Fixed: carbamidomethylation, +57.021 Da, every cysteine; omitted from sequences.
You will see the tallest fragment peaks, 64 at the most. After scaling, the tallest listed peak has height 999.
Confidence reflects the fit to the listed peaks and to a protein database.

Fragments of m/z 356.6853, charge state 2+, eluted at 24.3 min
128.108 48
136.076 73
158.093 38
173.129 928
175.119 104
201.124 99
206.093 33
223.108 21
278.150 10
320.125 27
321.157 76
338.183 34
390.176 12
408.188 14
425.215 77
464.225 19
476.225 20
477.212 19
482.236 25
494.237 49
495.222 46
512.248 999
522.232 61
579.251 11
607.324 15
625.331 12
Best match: SLSSYR, 0.98
Molecular formula: C30H49N9O11; Calculated monoisotopic mass: 711.3552 Da; Precursor mass error: +1.3 ppm; Stretches of unproven order: none
Marked peaks: 175.119 y1; 338.183 y2; 425.215 y3; 512.248 y4; 625.331 y5; 201.124 b2; 158.093 y1-NH3; 321.157 y2-NH3; 408.188 y3-NH3; 494.237 y4-H2O; 495.222 y4-NH3; 607.324 y5-H2O; 173.129 a2; 136.076 imm Y

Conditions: The material is from Homo sapiens. Digestion was done with trypsin. For these spectra the fragmentation method was HCD.